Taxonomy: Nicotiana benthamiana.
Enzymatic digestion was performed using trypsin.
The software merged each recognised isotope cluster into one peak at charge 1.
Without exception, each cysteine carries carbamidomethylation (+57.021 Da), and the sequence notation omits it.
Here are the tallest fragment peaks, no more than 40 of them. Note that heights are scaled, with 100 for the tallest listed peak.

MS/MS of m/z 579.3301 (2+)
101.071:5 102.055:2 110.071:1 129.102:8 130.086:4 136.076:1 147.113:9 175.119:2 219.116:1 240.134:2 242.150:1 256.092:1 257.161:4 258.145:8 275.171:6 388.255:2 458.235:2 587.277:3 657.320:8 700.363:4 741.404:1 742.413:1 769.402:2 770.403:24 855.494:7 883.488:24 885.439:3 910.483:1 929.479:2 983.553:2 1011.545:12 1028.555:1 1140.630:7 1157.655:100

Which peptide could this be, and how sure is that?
{"IREEEIIQK": 0.98}

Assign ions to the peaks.
147.113 y1 | 275.171 y2 | 388.255 y3 | 657.320 b5 | 770.403 b6 | 883.488 b7 | 1011.545 b8 | 129.102 y1-H2O | 130.086 y1-NH3 | 257.161 y2-H2O | 258.145 y2-NH3 | 742.413 a6 | 855.494 a7 | 983.553 a8 | 1157.655 parent | 101.071 Imm-Q | 102.055 Imm-E

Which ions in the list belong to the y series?
y1, y2 and y3.

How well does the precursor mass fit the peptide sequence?
Calculated m/z: 579.3299; error: +0.4 ppm.

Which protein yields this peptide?
Microfibrillar-associated protein 1-like (LOC104211195, A0A1U7V8D4, Nicotiana sylvestris), residues 227 to 235; number of other genes with the same peptide: 1.